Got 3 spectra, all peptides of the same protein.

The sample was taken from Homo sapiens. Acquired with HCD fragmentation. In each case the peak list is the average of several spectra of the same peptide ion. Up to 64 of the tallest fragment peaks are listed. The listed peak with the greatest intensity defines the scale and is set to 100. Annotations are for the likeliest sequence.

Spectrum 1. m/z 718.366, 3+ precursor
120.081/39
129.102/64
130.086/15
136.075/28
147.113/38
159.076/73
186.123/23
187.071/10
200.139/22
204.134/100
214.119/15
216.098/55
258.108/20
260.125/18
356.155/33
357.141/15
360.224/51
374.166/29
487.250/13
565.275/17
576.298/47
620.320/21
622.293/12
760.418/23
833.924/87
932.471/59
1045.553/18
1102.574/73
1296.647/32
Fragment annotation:
y2	204.134
y18²⁺	833.924
y12	1102.574
b2	159.076
y1-H2O	129.102
y10	932.471
internal TN	216.098
y4	360.224
y6	576.298
y1	147.113
b4-H2O	356.155
y14	1296.647
b4	374.166
y8	760.418
y2-H2O	186.123
y13²⁺	620.320
internal GEA	258.108
y11	1045.553
b3	260.125
b4-NH3	357.141
internal GVG	214.119
y1-NH3	130.086
b5	487.250
internal GE	187.071
Possible peptides:
1. TGTNIGEALGHGLGDALSEGVGK, confident, 99%

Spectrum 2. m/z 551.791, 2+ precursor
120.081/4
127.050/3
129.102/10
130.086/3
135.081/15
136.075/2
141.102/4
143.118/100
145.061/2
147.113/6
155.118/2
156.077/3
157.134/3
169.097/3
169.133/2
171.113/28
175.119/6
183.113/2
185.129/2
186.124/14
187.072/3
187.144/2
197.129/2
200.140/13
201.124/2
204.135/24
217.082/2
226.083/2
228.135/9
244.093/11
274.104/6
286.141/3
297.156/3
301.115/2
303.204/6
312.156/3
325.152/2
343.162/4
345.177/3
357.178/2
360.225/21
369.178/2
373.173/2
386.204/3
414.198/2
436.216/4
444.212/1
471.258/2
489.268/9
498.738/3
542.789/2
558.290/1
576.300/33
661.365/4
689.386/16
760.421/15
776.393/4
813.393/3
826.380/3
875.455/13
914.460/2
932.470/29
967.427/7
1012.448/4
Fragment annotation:
a2	143.118
y6	576.300
y10	932.470
b2	171.113
y2	204.135
y4	360.225
y7	689.386
y8	760.421
y2-H2O	186.124
y9	875.455
a3	200.140
internal GDA	244.093
y1-H2O	129.102
b3	228.135
y5	489.268
y3	303.204
internal SEG	274.104
y1	147.113
b4	343.162
y1-NH3	130.086
internal DA	187.072
internal AL-CO	157.134
a5	386.204
internal LGD	286.141
y10-H2O	914.460
internal SEGV	373.173
b5	414.198
internal LS-H2O	183.113
internal AL	185.129
y5-H2O	471.258
b4-H2O	325.152
internal LS	201.124
internal LGDA	357.178
precursor-H2O²⁺	542.789
internal SE	217.082
y6-H2O	558.290
Possible peptides:
1. GLGDALSEGVGK, confident, 99%

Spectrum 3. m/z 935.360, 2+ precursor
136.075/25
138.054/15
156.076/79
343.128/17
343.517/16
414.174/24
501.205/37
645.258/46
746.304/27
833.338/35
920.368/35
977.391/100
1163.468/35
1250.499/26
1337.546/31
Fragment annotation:
y11	977.391
y1	156.076
y7	645.258
y5	501.205
y12	1163.468
y9	833.338
y10	920.368
y14	1337.546
y8	746.304
y13	1250.499
y4	414.174
Possible peptides:
1. GDSGSESSWGSSTGSSSGNH, confident, 99%

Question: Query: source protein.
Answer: Dermokine (DMKN, Q6E0U4).

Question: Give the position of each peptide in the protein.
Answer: TGTNIGEALGHGLGDALSEGVGK (31-53), GLGDALSEGVGK (42-53), GDSGSESSWGSSTGSSSGNH (298-317).

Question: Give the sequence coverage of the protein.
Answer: Of the 476 residues in the protein, the peptides cover 43, or 9%.